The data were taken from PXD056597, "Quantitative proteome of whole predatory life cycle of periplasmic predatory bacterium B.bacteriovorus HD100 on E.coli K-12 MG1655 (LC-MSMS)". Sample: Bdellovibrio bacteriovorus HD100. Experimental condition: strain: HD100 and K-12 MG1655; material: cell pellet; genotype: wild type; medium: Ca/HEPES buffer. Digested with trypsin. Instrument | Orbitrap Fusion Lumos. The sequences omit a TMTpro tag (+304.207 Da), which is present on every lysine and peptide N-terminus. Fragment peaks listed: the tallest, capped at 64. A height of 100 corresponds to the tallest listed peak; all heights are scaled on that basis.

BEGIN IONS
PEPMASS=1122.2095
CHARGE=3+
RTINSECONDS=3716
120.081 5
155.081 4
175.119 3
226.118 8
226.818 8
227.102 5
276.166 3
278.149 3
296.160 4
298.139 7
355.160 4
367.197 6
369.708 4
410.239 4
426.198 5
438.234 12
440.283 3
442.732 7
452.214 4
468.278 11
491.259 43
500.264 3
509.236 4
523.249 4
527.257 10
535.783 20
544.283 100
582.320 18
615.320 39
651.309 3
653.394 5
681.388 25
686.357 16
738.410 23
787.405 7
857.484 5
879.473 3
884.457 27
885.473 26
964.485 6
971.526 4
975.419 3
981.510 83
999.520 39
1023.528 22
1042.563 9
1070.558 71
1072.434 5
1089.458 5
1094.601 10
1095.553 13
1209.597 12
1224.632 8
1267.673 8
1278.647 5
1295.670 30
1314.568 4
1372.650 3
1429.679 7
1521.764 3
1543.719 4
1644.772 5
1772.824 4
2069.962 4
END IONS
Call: YNVGFNAPGAPEAGATNGYNNPPTAAPGNTR 99%
Elemental formula: C140[13C]7H219N41[15N]2O48
Backbone bonds with an ion: 25 of 30
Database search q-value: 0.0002
Protein: Fimbrial protein pilA (pilA, Q6MNG6)
Protein positions: 85-115
Species: Bdellovibrio bacteriovorus
Precursor neutral mass: 3363.607 Da
Ion assignments:
* 175.119 = y1
* 276.166 = y2
* 544.283 = y5
* 615.320 = y6
* 686.357 = y7
* 787.405 = y8
* 884.457 = y9
* 442.732 = y9++
* 981.510 = y10
* 491.259 = y10++
* 1095.553 = y11
* 1209.597 = y12
* 1372.650 = y13
* 1429.679 = y14
* 1543.719 = y15
* 1644.772 = y16
* 1772.824 = y18
* 2069.962 = y21
* 468.278 = b1
* 582.320 = b2
* 681.388 = b3
* 738.410 = b4
* 885.473 = b5
* 999.520 = b6
* 1070.558 = b7
* 1224.632 = b9
* 1295.670 = b10
* 1521.764 = b12
* 527.257 = y5-NH3
* 964.485 = y10-NH3
* 1278.647 = b10-NH3
* 440.283 = a1
* 653.394 = a3
* 857.484 = a5
* 971.526 = a6
* 1042.563 = a7
* 1267.673 = a10
* 155.081 = internal PG
* 226.118 = internal APG
* 227.102 = internal PE
* 278.149 = internal PPT-H2O
* 296.160 = internal PPT
* 298.139 = internal APE
* 355.160 = internal GAPE
* 367.197 = internal PPTA
* 426.198 = internal PEAGA
* 438.234 = internal PPTAA
* 452.214 = internal PGAPE
* 523.249 = internal PGAPEA
* 120.081 = imm. F